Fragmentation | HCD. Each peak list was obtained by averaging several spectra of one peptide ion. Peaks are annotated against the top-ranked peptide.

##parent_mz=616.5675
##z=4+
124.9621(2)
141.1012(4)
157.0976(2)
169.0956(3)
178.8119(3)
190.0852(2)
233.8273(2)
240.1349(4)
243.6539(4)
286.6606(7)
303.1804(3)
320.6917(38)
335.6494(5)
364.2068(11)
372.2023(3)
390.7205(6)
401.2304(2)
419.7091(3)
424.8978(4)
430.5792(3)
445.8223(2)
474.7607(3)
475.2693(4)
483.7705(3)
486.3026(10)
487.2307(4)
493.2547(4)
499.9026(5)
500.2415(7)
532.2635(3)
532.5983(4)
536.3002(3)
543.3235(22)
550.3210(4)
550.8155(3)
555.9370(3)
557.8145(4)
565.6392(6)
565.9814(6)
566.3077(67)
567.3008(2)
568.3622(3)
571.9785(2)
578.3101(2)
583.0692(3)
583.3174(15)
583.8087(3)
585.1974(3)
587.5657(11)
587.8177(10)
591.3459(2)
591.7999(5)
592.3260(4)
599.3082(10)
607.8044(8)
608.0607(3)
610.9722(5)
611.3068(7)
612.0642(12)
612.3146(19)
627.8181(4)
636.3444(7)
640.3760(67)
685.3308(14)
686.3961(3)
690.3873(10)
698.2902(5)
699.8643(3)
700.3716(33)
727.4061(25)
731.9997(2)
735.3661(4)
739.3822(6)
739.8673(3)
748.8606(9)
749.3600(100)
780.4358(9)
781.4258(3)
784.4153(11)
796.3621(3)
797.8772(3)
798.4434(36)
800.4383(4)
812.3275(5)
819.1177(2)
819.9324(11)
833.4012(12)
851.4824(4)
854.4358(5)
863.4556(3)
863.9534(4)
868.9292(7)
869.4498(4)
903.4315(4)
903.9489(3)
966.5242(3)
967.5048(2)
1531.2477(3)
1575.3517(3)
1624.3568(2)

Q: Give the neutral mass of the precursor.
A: Taking the proton mass 1.00728 off the m/z and then multiplying by 4 gives 2462.241 Da.

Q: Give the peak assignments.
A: y4 = 486.3026; y4++ = 243.6539; y5 +G = 543.3235; y6 +P = 640.3760; y6++ = 320.6917; y7 +S = 727.4061; y7++ = 364.2068; y8 +A = 798.4434; y10 +PA = 966.5242; y10++ = 483.7705; b2 +[iTRAQ4plex]-SA = 303.1804; b4 +S[Phospho]D = 585.1974; b5 +I = 698.2902; b6 +N = 812.3275; b8++ +LK[iTRAQ4plex] = 599.3082; b9++ +G = 627.8181; b10++ +D = 685.3308; b11++ +Q = 749.3600; b12++ +P = 797.8772; b13++ +A = 833.4012; b14++ +A = 868.9292; y8-H2O = 780.4358; y8-NH3 = 781.4258; y8-H2O++ = 390.7205; y10-H2O++ = 474.7607; b3-H3PO4 = 372.2023; b4-H3PO4 = 487.2307; b8-H3PO4++ = 550.3210; b10-H3PO4++ = 636.3444; b11-H3PO4++ = 700.3716; b13-H3PO4++ = 784.4153; b14-H3PO4++ = 819.9324; b15-H3PO4++ = 863.4556; b15-H2O++ = 903.4315; parent-H2O++++ = 612.0642; parent-NH3++++ = 612.3146; int(PA-CO) = 141.1012; int(PA) = 169.0956; int(PAA) = 240.1349; b8-H3PO4++ M+1 = 550.8155; b15-H3PO4++ M+1 = 863.9534

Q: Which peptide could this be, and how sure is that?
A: [iTRAQ4plex]-SAS[Phospho]DINLK[iTRAQ4plex]GDQPAASPGPTLR
Est. probability: 0.85
Other contenders: [iTRAQ4plex]-S[Phospho]ASDINLK[iTRAQ4plex]GDQPAASPGPTLR - 0.15